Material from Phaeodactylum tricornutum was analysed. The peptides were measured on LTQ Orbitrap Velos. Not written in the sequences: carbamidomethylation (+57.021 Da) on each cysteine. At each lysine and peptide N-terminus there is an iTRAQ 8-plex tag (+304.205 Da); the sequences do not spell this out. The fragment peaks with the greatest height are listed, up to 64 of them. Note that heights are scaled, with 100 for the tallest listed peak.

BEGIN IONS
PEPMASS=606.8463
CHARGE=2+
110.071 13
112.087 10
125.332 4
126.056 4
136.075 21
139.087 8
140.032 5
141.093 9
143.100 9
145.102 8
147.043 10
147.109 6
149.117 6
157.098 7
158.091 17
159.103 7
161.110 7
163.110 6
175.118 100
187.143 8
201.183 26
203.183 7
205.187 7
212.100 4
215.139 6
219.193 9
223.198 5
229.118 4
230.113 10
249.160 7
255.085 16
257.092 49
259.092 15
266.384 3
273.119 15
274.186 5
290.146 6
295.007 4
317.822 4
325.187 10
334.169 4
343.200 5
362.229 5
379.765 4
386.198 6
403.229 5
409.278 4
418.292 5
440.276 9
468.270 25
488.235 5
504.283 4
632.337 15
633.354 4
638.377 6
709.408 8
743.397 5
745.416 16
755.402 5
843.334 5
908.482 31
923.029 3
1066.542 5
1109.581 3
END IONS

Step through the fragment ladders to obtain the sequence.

The neutral mass is 1211.678 Da for the 2+ precursor at m/z 606.8463.

The y ladder begins at 19.018 (water plus a proton) and is read from the C-terminus:
y1 175.118: +156.100 = R
y2 290.146: +115.028 = D
y3 403.229: +113.083 = L/I
y4 504.283: +101.054 = T
y 632.337: +128.054 = a gap that could be Q, or A + G
y 745.416: +113.079 = L/I
MH+ exceeds the last y ion by 467.27, corresponding to Y with the terminal +304.21

b ions read from the N-terminal end; the starting point is a proton (1.007):
b1 468.270: +467.263 = Y with the terminal +304.21
b3 638.377: +170.107 = a gap that could be A + V, or G + L/I
b4 709.408: +71.031 = A

From b 638.377, y 632.337 and the neutral mass: 57.02 = G

The peptide that matches is YIGATLDR, with a calculated mass of 1211.682 Da. The ladders do not distinguish L from I.

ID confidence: 0.99
Peak identities: imm R-17 (112.087), imm Y (136.075), y1-17 (158.091), y1 (175.118), internal GAT-18 (212.100), internal GAT (230.113), y2-17 (273.119), y2 (290.146), internal IGAT (343.200), y3-17 (386.198), y3 (403.229), a1 (440.276), b1 (468.270), y4 (504.283), y6 (632.337), b3 (638.377), b4 (709.408), y7 (745.416)